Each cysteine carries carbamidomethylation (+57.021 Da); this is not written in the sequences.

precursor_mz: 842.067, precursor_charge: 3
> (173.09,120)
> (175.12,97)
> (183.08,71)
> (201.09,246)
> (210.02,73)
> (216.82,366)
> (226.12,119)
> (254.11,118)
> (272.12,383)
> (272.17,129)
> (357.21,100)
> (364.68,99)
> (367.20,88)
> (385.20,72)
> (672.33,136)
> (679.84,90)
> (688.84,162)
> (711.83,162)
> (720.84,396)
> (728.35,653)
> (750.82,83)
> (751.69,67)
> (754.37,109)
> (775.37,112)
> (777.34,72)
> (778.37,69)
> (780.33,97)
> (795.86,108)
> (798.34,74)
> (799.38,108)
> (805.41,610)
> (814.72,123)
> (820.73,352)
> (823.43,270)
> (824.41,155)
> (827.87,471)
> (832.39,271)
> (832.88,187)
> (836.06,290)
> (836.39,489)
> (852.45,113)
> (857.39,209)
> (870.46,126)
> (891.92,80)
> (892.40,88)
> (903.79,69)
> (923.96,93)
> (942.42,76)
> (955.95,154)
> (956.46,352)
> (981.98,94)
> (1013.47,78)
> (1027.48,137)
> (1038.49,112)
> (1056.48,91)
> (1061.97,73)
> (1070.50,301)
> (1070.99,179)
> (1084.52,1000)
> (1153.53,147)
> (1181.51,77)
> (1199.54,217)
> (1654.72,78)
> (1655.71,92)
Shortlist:
- EAALNDKKPGP(ox)GMN(deam)GAVEPCAQPR, 50%
- EAALNDKKPGPGM(ox)N(deam)GAVEPCAQPR, 35%
- EAALNDKKP(ox)GPGMN(deam)GAVEPCAQPR, 10%
The doubt is over which residue is modified.
Fragment ions under the best match: 175.12: y1 | 272.17: y2 | 728.35: y6 | 364.68: y6^2 | 857.39: y7 | 956.46: y8 | 1027.48: y9 | 1084.52: y10 | 1199.54: y11 | 750.82: y14^2 | 1654.72: y16 | 827.87: y16^2 | 891.92: y17^2 | 955.95: y18^2 | 1013.47: y19^2 | 1070.50: y20^2 | 751.69: y21^3 | 775.37: y22^3 | 201.09: b2 | 272.12: b3 | 385.20: b4 | 870.46: b8 | 720.84: b14^2 | 1181.51: y11-18 | 1061.97: y20-17^2 | 1153.53: y22-18^2 | 183.08: b2-18 | 254.11: b3-18 | 367.20: b4-18 | 852.45: b8-18 | 711.83: b14-18^2 | 173.09: a2 | 357.21: a4 | 836.06: parent-18^3 | 836.39: parent-17^3 | 226.12: internal QP

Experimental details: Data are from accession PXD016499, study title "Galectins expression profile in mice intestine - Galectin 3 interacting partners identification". Sample origin: Mus musculus. Experimental condition: strain: C57BL/6; material: jejunum enterocytes. Peptides were generated by digestion with trypsin. For these spectra the fragmentation method was HCD.